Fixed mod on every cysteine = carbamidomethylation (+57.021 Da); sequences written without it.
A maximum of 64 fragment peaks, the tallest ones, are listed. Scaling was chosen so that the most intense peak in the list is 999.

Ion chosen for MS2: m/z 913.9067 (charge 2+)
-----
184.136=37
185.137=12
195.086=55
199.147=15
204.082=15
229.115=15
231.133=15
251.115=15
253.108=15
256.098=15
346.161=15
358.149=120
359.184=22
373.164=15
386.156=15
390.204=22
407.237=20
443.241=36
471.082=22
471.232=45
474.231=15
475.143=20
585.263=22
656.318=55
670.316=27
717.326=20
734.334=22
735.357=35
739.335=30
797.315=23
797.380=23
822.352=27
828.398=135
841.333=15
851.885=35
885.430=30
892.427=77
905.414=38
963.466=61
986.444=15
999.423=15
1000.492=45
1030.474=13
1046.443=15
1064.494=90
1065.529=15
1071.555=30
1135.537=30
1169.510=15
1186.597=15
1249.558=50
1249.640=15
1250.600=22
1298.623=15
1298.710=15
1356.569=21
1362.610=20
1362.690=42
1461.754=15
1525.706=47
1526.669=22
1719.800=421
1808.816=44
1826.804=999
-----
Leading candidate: unidentified
Neutral mass: 1825.799 Da

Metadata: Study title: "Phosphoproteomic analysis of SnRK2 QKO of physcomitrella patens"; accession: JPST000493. The sample: organism: Physcomitrella patens. Enzymatic digestion was performed using trypsin. Acquisition instrument: TripleTOF 5600.